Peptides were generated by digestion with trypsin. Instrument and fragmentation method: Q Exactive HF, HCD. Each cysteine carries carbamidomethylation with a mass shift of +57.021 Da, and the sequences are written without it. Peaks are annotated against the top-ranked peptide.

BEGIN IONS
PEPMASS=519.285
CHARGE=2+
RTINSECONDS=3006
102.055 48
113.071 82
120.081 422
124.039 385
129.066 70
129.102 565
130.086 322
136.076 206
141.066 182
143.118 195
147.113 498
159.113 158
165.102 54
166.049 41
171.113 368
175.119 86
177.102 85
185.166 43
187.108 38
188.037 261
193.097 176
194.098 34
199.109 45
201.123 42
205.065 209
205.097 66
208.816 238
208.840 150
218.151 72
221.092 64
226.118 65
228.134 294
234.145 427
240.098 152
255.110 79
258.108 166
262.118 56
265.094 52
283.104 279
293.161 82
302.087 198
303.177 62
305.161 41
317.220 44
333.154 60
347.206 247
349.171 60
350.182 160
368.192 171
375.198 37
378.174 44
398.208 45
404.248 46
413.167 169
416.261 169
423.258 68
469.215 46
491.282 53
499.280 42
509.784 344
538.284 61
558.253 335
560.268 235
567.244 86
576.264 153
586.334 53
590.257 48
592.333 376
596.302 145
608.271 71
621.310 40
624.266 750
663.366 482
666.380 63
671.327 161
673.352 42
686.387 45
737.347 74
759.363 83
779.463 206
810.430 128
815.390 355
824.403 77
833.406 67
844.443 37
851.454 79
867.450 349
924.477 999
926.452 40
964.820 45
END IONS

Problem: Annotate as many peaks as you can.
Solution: 147.113 -> y1, 218.151 -> y2, 317.220 -> y3, 404.248 -> y4, 491.282 -> y5, 592.333 -> y6, 663.366 -> y7, 810.430 -> y8, 867.450 -> y9, 924.477 -> y10, 171.113 -> b2, 228.134 -> b3, 375.198 -> b4, 129.102 -> y1-H2O, 130.086 -> y1-NH3, 201.123 -> y2-NH3, 143.118 -> a2, 347.206 -> a4, 262.118 -> internal GGF, 333.154 -> internal GGFA, 120.081 -> imm F

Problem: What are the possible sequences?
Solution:
1. IGGFATSSVAK | 99%

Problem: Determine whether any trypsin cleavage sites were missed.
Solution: Zero.

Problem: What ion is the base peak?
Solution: m/z 924.477 corresponds to y10, i.e. the last 10 residues (GGFATSSVAK), charge 1+.

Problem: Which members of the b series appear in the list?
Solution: b2, b3 and b4.

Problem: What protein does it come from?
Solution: Zinc metalloprotease (BSQ49_06720, A0A3Q8CKD5, Liquorilactobacillus hordei), residues 209 to 219.